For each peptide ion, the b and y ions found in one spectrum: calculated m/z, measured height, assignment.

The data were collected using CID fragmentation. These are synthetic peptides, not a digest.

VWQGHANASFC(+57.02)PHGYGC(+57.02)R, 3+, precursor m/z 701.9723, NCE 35
286.155	12 <b2>
304.651	2 <b5 2+>
306.632	2 <y5 2+>
335.150	3 <y2>
340.169	3 <b6 2+>
375.161	13 <y6 2+>
392.171	7 <y3>
397.191	3 <b7 2+>
414.214	12 <b3>
423.687	15 <y7 2+>
432.709	1 <b8 2+>
471.235	6 <b4>
476.225	3 <b9 2+>
503.703	8 <y8 2+>
549.759	4 <b10 2+>
555.234	16 <y4>
577.237	8 <y9 2+>
608.294	19 <b5>
612.256	39 <y5>
620.753	19 <y10 2+>
629.775	8 <b11 2+>
656.271	15 <y11 2+>
678.301	9 <b12 2+>
679.331	20 <b6>
713.293	7 <y12 2+>
746.831	7 <b13 2+>
748.812	22 <y13 2+>
749.315	29 <y6>
775.341	6 <b14 2+>
793.374	5 <b7>
817.341	31 <y14 2+>
845.852	49 <y15 2+>
846.368	100 <y7>
856.873	3 <b15 2+>
864.411	8 <b8>
885.384	3 <b16 2+>
909.881	15 <y16 2+>
951.443	11 <b9>
965.399	6 <b17 2+>
1002.921	3 <y17 2+>
1006.398	8 <y8>
1098.512	8 <b10>
1153.467	4 <y9>
1240.499	5 <y10>
1258.542	10 <b11>
1311.536	2 <y11>
1425.579	2 <y12>

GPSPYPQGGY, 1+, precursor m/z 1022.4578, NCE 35
424.183	1 <y4>
502.230	2 <b5>
521.235	100 <y5>
599.282	2 <b6>
684.299	6 <y6>
727.341	14 <b7>
781.352	99 <y7>
784.362	10 <b8>
841.384	12 <b9>
868.384	19 <y8>
965.436	2 <y9>

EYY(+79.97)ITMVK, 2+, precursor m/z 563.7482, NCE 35
246.181	35 <y2>
293.113	1 <b2>
377.222	41 <y3>
417.695	2 <y6 2+>
478.269	100 <y4>
499.227	3 <y7 2+>
536.143	4 <b3>
591.353	17 <y5>
834.383	28 <y6>
980.383	2 <b7>

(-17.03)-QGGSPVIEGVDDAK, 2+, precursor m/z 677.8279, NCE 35
218.150	3 <y2>
226.082	7 <b3>
313.114	7 <b4>
333.177	4 <y3>
410.167	24 <b5>
448.204	30 <y4>
473.248	1 <y9 2+>
509.235	63 <b6>
521.774	62 <y10 2+>
547.272	5 <y5>
565.290	2 <y11 2+>
593.801	2 <y12 2+>
604.294	75 <y6>
622.320	84 <b7>
733.336	95 <y7>
751.362	47 <b8>
808.384	5 <b9>
846.420	100 <y8>
907.452	25 <b10>
945.489	3 <y9>
1022.479	2 <b11>
1042.542	18 <y10>
1137.506	4 <b12>
1208.543	9 <b13>

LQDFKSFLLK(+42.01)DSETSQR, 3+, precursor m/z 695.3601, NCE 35
242.150	10 <b2>
303.178	5 <y2>
357.177	5 <b3>
390.210	17 <y3>
411.683	2 <y7 2+>
490.266	3 <b8 2+>
491.257	31 <y4>
496.736	17 <y8 2+>
504.245	6 <b4>
546.808	7 <b9 2+>
553.278	22 <y9 2+>
609.820	5 <y10 2+>
620.300	17 <y5>
631.861	33 <b10 2+>
632.340	17 <b5>
683.354	39 <y11 2+>
689.374	5 <b11 2+>
707.332	31 <y6>
719.372	3 <b6>
726.870	2 <y12 2+>
732.890	12 <b12 2+>
790.918	4 <y13 2+>
797.412	22 <b13 2+>
822.359	71 <y7>
847.935	21 <b14 2+>
864.452	13 <y14 2+>
866.441	7 <b7>
891.451	8 <b15 2+>
921.965	100 <y15 2+>
955.481	12 <b16 2+>
979.525	24 <b8>
985.995	4 <y16 2+>
992.464	22 <y8>
1092.609	25 <b9>
1105.548	5 <y9>
1262.714	4 <b10>
1377.741	1 <b11>